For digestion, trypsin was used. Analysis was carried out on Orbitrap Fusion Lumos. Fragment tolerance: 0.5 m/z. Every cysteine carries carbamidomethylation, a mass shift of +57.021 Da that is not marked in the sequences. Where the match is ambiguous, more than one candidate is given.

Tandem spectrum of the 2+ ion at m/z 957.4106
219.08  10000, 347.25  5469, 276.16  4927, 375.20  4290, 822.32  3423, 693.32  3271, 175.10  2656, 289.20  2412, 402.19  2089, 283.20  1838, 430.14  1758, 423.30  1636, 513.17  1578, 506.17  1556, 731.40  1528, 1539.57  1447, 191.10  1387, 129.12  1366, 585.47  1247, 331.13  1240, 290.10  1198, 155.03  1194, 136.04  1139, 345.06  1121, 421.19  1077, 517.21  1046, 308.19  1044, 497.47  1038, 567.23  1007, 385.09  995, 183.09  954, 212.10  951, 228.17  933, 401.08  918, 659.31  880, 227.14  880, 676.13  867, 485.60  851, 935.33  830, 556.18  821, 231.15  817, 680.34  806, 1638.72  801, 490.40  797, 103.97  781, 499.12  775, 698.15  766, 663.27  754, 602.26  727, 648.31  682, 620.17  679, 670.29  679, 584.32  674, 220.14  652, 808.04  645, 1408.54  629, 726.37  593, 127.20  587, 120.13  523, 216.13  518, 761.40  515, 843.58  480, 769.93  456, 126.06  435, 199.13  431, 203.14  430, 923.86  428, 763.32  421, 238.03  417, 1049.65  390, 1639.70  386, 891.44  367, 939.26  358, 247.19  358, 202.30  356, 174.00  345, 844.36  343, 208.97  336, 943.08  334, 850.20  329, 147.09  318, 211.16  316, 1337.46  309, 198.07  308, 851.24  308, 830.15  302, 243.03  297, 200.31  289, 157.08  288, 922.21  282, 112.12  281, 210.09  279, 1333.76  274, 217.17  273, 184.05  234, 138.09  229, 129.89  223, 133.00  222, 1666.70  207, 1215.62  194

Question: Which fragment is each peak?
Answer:
* 175.10 = y1
* 289.20 = y2
* 402.19 = y3
* 693.32 = y5
* 822.32 = y6
* 935.33 = y7
* 1408.54 = y12
* 1539.57 = y13
* 1638.72 = y14
* 219.08 = b2
* 276.16 = b3
* 375.20 = b4
* 506.17 = b5
* 922.21 = b9
* 157.08 = y1-H2O
* 120.13 = a1
* 191.10 = a2
* 347.25 = a4
* 103.97 = M immonium
* 1639.70 = y14 iso1

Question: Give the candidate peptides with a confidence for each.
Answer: M(ox)AGVMAQCGGLECMLNR [0.99]

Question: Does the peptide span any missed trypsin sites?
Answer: Zero.